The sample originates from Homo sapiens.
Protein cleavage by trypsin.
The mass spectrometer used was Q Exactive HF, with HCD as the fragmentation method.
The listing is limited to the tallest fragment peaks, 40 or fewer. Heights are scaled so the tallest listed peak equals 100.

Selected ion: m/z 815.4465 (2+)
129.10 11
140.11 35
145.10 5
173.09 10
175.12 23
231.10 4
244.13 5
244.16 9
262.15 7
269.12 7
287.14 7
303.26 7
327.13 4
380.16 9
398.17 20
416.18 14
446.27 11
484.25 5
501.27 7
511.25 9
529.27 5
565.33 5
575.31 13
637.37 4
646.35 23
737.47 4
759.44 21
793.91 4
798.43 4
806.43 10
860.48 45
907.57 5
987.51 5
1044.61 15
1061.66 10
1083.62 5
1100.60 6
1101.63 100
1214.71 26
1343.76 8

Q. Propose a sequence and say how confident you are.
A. AGGTEIGK[+56.0262]TLAEK[+56.0262]SR - very likely, 90%

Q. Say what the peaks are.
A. 1101.63 = y9; 860.48 = y7; 1214.71 = y10; 175.12 = y1; 646.35 = y5; 759.44 = y6; 398.17 = b5-18; 1044.61 = y8; 416.18 = b5; 575.31 = y4; 446.27 = y3; 511.25 = b6-18; 1343.76 = y11; 501.27 = a6; 269.12 = b4-18; 287.14 = b4; 262.15 = y2; 529.27 = b6; 1083.62 = y9-18; 231.10 = internal-TE

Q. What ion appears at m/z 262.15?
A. m/z 262.15 represents y2, namely the last 2 residues (SR), charge 1+.

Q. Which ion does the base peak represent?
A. m/z 1101.63: y9, the last 9 residues (GKTLAEKSR), charge 1+.

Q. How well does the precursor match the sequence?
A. +3.1 ppm, based on a calculated m/z of 815.4440.

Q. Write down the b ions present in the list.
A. b4, b5 and b6.